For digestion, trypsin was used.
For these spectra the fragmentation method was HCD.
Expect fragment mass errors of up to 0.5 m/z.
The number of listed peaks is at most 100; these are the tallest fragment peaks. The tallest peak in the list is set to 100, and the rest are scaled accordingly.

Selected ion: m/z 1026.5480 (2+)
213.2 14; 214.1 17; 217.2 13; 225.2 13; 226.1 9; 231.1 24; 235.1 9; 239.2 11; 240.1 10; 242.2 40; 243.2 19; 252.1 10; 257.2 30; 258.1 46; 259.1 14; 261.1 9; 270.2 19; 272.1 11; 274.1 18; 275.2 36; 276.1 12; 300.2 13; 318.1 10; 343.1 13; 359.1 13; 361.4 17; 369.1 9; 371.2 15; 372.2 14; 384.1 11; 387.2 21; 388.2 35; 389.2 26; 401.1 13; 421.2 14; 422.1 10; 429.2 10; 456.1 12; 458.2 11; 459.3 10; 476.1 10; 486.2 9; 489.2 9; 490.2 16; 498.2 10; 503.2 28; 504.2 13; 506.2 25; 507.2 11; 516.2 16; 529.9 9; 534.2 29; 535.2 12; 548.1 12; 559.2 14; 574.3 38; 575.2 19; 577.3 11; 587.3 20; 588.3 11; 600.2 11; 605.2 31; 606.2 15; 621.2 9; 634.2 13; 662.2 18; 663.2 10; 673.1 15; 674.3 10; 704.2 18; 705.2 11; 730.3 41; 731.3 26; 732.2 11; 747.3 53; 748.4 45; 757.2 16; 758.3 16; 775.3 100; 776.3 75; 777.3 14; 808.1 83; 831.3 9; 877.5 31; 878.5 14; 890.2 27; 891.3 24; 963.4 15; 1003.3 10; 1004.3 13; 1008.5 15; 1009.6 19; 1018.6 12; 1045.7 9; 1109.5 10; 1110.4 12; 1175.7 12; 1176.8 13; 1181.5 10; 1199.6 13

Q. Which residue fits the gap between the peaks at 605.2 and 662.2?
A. The observed gap, 57.0, agrees with the residue mass of glycine (G), 57.0.

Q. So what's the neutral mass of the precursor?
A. Applying (m/z − 1.00728) × 2 yields 2051.081 Da.

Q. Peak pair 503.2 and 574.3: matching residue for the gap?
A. Spacing 71.1 -> alanine (A), residue mass 71.0.

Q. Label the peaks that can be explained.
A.
- 275.2: y2 +QK
- 388.2: y3 +I
- 503.2: y4 +D
- 574.3: y5 +A
- 730.3: y7 +GV
- 877.5: y8 +F
- 1008.5: y9 +M
- 1109.5: y10 +T
- 242.2: b2 +KI
- 476.1: b4 +FS
- 605.2: b5 +E
- 662.2: b6 +G
- 775.3: b7 +L
- 1175.7: b11
- 257.2: y2-H2O
- 486.2: y4-NH3
- 225.2: b2-NH3
- 458.2: b4-H2O
- 587.3: b5-H2O
- 757.2: b7-H2O
- 758.3: b7-NH3
- 214.1: a2
- 577.3: a5
- 747.3: a7
- 371.2: b3-H2O or y3-NH3
- 504.2: y4 iso1
- 575.2: y5 iso1
- 606.2: b5 iso1
- 878.5: y8 iso1

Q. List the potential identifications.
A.
  KIFSEGLPATMFGVADIQK (0.99)

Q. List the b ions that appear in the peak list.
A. b2, b4, b5, b6, b7 and b11.

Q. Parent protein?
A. Uncharacterized protein YurT (yurT, O32161), residues 69 to 87.